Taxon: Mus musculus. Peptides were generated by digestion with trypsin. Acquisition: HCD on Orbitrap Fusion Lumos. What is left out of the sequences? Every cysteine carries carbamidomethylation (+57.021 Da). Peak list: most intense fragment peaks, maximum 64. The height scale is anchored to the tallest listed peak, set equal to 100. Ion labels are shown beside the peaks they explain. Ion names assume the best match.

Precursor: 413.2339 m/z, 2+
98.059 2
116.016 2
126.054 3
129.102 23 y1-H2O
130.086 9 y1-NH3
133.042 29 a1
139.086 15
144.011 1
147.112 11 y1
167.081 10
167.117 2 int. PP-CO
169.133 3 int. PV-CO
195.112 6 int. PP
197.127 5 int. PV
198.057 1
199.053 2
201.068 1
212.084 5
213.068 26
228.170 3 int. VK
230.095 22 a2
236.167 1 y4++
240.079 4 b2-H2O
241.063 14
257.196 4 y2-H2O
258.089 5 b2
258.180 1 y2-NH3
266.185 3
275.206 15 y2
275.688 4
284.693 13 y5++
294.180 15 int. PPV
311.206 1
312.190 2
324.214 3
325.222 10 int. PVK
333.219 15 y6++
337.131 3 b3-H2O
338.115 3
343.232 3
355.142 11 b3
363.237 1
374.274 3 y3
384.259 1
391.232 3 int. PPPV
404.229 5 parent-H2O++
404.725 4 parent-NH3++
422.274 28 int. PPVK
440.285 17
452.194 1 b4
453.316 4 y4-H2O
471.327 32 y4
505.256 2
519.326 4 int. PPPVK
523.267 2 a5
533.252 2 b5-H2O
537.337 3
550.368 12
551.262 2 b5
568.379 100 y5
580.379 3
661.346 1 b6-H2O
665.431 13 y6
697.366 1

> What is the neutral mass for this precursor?
Applying (m/z − 1.00728) × 2 yields 824.453 Da.

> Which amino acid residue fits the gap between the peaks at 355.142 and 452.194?
Gap of 97.052 observed, consistent with residue mass 97.053 for proline (P).

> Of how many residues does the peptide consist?
Residue count: 7.

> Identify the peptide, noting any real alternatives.
CPPPVKK
Certainty: high
Competing matches: n/a